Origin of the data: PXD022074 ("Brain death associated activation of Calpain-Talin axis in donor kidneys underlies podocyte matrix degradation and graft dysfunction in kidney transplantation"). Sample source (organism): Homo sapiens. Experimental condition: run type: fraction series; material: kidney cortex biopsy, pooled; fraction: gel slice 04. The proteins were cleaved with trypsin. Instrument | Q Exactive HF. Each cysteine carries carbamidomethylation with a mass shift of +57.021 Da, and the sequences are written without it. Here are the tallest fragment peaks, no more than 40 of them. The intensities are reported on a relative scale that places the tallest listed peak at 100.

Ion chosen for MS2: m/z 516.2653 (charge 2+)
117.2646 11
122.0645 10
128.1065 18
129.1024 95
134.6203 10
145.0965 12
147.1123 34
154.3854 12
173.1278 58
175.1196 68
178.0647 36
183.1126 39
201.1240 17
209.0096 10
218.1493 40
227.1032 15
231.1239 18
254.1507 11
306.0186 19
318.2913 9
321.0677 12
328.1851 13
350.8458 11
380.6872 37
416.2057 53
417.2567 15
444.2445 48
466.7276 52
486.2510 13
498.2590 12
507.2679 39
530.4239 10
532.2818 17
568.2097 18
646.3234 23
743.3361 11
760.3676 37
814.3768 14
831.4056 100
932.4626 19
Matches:
- VTANNDKNR, probability 0.99
Theoretical neutral mass: 1030.5156 Da | Intensity explained: 52% | Bonds covered: 7 of 8 | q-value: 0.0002 | Protein: Filamin-A (FLNA, P21333) | Residues: 332-340 | Measured neutral mass: 1030.516 Da | Order not shown by the fragments: K7-N8
Peak assignments:
* 175.1196 = y1
* 417.2567 = y3
* 532.2818 = y4
* 646.3234 = y5
* 760.3676 = y6
* 380.6872 = y6^2
* 831.4056 = y7
* 416.2057 = y7^2
* 932.4626 = y8
* 466.7276 = y8^2
* 201.1240 = b2
* 743.3361 = y6-NH3
* 814.3768 = y7-NH3
* 183.1126 = b2-H2O
* 254.1507 = b3-H2O
* 173.1278 = a2